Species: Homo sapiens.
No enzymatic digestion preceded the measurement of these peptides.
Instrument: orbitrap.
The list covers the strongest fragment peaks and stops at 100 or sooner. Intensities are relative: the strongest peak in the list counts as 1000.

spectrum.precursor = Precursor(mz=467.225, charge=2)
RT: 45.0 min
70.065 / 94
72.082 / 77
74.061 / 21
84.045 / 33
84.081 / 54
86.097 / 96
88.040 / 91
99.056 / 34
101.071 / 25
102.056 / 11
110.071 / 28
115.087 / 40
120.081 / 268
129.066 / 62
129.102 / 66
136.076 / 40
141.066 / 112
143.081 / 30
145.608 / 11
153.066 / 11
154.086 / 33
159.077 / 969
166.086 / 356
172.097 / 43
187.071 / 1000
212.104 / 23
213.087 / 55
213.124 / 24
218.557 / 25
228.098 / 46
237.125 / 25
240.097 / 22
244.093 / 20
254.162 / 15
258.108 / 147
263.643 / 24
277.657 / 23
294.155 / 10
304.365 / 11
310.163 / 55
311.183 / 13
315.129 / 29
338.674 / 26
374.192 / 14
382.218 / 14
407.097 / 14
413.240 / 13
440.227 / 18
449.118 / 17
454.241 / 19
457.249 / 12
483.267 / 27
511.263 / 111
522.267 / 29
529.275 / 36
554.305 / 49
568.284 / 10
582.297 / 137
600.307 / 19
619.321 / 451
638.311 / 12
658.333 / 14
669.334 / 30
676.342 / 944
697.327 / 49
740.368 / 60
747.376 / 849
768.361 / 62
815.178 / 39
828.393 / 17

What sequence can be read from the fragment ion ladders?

The 2+ precursor ion, m/z 467.225, has neutral mass 932.435 Da.

y ladder as read from the C-terminus, with water plus a proton (19.018) as the base:
y1 166.086: +147.068 = F
y2 237.125: +71.039 = A
y4 522.267: +285.142 = a gap that fits E + R, or V + W (order open)
y5 619.321: +97.054 = P
y6 676.342: +57.021 = G
y7 747.376: +71.034 = A
The gap from the last y ion to the whole peptide (MH+) is 186.07, which corresponds to a gap that fits W, or A + D, or E + G (order open)

b series, N-terminal residue first, counted from a proton (1.007):
b 187.071: +186.064 = a gap that fits W, or A + D, or E + G (order open)
b 258.108: +71.037 = A
b 315.129: +57.021 = G
b 568.284: +253.155 = a gap that fits P + R (order open)
b 697.327: +129.043 = E
b 768.361: +71.034 = A
From the last b ion to the whole peptide (MH+ - H2O): 147.07 = F

Between the cleavages of b 568.284 and y 522.267, by the precursor mass: 156.10 = R

These singly charged ions give only part of the sequence: <gap 186.064>AGPREAF.

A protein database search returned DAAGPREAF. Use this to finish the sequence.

The gap of 186.064 is DA, calculated 186.064.
Total: 932.435 Da calculated, 932.435 Da from the precursor.

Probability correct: 0.99
Marked peaks: 70.065: immonium P | 84.045: immonium E-H2O | 88.040: a1 | 101.071: int AG-CO | 102.056: immonium E | 115.087: int AA-CO | 120.081: immonium F | 129.066: int AG | 143.081: int AA | 159.077: a2 | 166.086: y1 | 187.071: b2 | 237.125: y2 | 240.097: b3-H2O | 254.162: int PR | 258.108: b3 | 310.163: y5 2+ | 311.183: int GPR | 315.129: b4 | 338.674: y6 2+ | 374.192: y7 2+ | 382.218: int AGPR | 440.227: int GPRE | 454.241: int PREA | 522.267: y4 | 568.284: b6 | 619.321: y5 | 658.333: y6-H2O | 669.334: a7 | 676.342: y6 | 697.327: b7 | 740.368: a8 | 747.376: y7 | 768.361: b8